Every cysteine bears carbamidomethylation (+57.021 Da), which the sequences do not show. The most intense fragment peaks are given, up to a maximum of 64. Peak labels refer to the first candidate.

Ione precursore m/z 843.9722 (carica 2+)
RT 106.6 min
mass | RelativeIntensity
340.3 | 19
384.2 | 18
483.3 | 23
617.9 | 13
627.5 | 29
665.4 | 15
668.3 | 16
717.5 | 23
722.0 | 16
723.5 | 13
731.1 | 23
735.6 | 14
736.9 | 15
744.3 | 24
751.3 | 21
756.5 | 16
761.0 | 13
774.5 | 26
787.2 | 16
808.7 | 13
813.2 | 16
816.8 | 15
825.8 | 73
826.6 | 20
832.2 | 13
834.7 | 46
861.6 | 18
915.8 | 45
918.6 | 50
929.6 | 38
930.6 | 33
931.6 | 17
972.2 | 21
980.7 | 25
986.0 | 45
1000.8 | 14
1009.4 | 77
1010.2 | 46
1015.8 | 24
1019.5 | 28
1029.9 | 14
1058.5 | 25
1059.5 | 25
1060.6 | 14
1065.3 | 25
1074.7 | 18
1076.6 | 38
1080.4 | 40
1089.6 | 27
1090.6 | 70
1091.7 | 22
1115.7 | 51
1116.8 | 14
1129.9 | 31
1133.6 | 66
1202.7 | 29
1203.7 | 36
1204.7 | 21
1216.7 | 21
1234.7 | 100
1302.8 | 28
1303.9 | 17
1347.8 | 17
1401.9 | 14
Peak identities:
627.5,y6
774.5,y7
861.6,y8
918.6,y9
1019.5,y10
1076.6,y11
1133.6,y12
1234.7,y13
617.9,y13^2
1347.8,y14
731.1,y15^2
340.3,b3
1302.8,b14
1401.9,b15
756.5,y7-H2O
1216.7,y13-H2O
808.7,b9-H2O
834.7,p-H2O^2
1303.9,b14 M+1
Matches:
1. ILLITGGTGSFGNAVMK[Label:13C(6)15N(2)]: 99%
PTMs: a heavy SILAC label on K17
Elemental formula: C69[13C]6H127N17[15N]2O22S
Mass error: +1.9 ppm
Backbone bonds with an ion: 12 of 16
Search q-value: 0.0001
Order not fixed by the main ion series: G12-A14, M16-K17

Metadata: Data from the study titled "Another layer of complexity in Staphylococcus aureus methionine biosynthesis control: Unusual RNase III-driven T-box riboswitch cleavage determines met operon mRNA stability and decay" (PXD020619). The origin of the sample is Staphylococcus aureus subsp. aureus str. Newman. The digestion used trypsin. The fragmentation method was CID. Expect fragment mass errors of up to 0.5 m/z.